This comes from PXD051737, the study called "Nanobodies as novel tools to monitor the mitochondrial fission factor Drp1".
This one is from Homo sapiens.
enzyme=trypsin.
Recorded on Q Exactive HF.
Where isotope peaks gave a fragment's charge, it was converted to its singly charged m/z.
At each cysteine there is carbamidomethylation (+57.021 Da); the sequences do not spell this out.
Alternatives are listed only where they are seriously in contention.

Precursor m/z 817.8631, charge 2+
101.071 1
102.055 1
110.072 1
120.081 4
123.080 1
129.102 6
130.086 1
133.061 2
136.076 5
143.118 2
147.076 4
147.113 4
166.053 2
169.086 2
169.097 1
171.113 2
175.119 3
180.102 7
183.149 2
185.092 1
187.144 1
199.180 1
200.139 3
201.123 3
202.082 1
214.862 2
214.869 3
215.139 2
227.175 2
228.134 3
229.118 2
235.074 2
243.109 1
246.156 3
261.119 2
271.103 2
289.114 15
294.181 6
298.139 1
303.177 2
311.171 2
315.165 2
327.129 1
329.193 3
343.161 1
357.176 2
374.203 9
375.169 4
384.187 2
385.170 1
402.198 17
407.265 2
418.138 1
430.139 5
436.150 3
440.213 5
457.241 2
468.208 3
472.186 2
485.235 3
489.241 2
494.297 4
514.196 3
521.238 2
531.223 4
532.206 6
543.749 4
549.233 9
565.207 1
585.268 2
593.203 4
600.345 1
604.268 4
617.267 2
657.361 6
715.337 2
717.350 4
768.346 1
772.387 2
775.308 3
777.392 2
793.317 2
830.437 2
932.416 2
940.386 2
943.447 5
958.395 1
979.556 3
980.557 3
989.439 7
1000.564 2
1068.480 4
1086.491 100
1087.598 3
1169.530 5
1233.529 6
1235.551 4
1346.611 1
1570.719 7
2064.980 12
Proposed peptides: {"SSNLM(ox)PGCDYSLFK": "99%"}
Modifications: oxidation on M5; Calculated mass: 1633.7116 Da; Precursor error: +0.0 ppm; Protein match: Eukaryotic translation initiation factor 4E (EIF4E, P06730); Position in protein: 82-95; Precursor neutral mass: 1633.712 Da; Cleavage: one end was not made by the enzyme; Stretches of unproven order: S1-N3
Peak identities: 120.08 imm(F); 129.10 y_1-H2O; 130.09 y_1-NH3; 136.08 imm(Y); 147.08 a_2; 147.11 y_1; 200.14 NL-CO internal; 201.12 SL internal; 202.08 SN internal; 228.13 NL internal; 261.12 a_3; 271.10 b_3-H2O; 289.11 b_3; 294.18 y_2; 315.17 SNL internal; 374.20 a_4; 375.17 NLM(ox) internal; 384.19 b_4-H2O; 385.17 b_4-NH3; 402.20 b_4; 407.27 y_3; 430.14 PGCD internal; 485.24 b_5-CH4SO; 494.30 y_4; 521.24 a_5; 531.22 b_5-H2O; 532.21 b_5-NH3; 543.75 y_9++; 549.23 b_5; 585.27 y_10-CH4SO++; 593.20 PGCDY internal; 617.27 y_10++; 657.36 y_5; 772.39 y_6; 932.42 y_7; 989.44 y_8; 1068.48 y_9-H2O; 1086.49 y_9; 1169.53 y_10-CH4SO; 1233.53 y_10; 1346.61 y_11